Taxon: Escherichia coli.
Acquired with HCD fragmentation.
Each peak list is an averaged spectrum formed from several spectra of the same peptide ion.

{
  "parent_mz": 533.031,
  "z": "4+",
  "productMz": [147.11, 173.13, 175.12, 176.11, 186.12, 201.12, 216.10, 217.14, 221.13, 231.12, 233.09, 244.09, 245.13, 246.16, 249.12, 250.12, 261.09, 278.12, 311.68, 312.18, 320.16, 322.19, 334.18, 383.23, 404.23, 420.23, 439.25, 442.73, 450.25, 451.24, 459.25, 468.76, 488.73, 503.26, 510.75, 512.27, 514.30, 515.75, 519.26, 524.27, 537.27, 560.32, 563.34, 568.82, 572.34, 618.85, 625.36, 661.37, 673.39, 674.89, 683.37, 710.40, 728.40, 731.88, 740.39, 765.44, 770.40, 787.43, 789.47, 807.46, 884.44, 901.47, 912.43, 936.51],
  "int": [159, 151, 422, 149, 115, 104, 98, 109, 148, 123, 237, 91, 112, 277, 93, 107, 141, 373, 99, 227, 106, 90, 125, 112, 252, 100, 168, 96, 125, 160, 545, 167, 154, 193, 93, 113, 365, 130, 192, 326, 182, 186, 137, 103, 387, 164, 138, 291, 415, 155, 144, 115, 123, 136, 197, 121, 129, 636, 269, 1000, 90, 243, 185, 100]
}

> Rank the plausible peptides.
GKTYSINEGNYIKFPNGVK
Conf.: 99%

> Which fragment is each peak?
y1+ at 147.11, y5+ at 514.30, y6+ at 661.37, y7+ at 789.47, y11++ at 618.85, y12++ at 683.37, y13++ at 740.39, b2+ at 186.12, b5+ at 537.27, y13-NH3++ at 731.88, b5-H2O+ at 519.26